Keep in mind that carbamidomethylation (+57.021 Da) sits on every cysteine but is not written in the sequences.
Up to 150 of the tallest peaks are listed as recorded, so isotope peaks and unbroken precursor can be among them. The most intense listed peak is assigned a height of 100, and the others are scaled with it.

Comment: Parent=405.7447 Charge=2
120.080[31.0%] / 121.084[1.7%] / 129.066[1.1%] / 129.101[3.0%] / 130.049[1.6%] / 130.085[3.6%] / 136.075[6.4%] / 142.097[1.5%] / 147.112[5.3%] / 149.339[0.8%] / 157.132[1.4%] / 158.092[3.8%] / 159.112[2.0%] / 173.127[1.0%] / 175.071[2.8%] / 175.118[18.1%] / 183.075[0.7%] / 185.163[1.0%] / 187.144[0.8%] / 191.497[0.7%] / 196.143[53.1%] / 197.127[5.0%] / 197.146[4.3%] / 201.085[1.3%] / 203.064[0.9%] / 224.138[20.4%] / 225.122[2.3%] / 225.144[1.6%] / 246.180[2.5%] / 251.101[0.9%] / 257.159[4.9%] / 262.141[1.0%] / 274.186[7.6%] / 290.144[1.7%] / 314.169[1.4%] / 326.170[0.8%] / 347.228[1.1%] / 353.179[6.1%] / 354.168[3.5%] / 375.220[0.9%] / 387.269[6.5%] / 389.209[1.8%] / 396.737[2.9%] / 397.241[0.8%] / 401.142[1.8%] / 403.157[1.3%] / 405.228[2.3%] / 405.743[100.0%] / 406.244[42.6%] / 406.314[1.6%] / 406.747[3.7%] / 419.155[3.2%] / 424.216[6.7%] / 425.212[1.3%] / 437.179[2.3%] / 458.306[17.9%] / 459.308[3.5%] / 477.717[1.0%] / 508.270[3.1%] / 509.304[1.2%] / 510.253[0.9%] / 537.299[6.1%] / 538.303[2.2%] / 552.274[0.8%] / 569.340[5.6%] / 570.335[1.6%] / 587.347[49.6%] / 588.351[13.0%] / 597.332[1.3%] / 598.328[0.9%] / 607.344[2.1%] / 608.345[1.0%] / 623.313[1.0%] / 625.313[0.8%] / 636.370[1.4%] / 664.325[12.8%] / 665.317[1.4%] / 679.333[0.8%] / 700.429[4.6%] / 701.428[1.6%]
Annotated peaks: -
Match: unidentified

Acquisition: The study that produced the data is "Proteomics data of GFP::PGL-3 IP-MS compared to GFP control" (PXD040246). The material is from Caenorhabditis elegans. Sample conditions: material: embryos; treatment: heat stress (26 °C); extract: GFP-Trap immunoprecipitation. Digestion of the proteins employed trypsin. Fragmentation: HCD; instrument: Orbitrap Exploris 480.